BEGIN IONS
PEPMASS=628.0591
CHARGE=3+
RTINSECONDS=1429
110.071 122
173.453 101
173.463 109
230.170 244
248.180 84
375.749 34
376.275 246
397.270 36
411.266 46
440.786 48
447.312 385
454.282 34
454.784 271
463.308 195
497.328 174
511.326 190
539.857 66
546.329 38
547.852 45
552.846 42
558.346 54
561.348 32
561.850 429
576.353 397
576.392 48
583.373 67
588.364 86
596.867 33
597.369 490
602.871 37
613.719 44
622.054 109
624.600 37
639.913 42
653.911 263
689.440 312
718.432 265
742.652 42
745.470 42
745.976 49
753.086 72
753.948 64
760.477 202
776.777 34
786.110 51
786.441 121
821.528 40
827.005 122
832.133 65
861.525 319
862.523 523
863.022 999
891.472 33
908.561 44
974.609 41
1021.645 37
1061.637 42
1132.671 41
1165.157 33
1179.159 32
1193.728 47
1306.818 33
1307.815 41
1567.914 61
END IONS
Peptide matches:
- (+229.16)-YK(+229.16)ASITALEAK(+229.16) (confidence 99%)
Modified residues: a TMT 6/10/11-plex tag on the N-terminus, a TMT 6/10/11-plex tag on K2 and a TMT 6/10/11-plex tag on K11 | Calculated monoisotopic mass: 1881.1544 Da | Error: +0.6 ppm | Explained intensity: 58% | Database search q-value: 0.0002 | Species: Homo sapiens
Assignments: 376.28 (y1 +K(+229.16)); 447.31 (y2 +A); 576.35 (y3 +E); 689.44 (y4 +L); 760.48 (y5 +A); 861.53 (y6 +T); 974.61 (y7 +I); 1061.64 (y8 +S); 1132.67 (y9 +A); 745.47 (y10^2 +K(+229.16)); 375.75 (b2^2 +(+229.16)-YK(+229.16)); 821.53 (b3 +A); 411.27 (b3^2); 908.56 (b4 +S); 454.78 (b4^2); 1021.65 (b5 +I); 511.33 (b5^2); 561.85 (b6^2 +T); 1193.73 (b7 +A); 597.37 (b7^2); 1306.82 (b8 +L); 653.91 (b8^2); 718.43 (b9^2 +E); 753.95 (b10^2 +A); 558.35 (y3-H2O); 552.85 (b6-H2O^2); 588.36 (b7-H2O^2); 622.05 (p-H2O^3); 230.17 (tag ion); 745.98 (y10^2 iso1); 1307.82 (b8 iso1)

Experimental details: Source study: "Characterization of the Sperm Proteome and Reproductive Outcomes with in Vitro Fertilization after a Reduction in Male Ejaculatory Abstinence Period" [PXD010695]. The origin of the sample is Homo sapiens. Sample conditions: material: sperm from semen; clinical group: normal. The protease used was trypsin. The mass spectrometer used was Orbitrap Fusion, with HCD as the fragmentation method.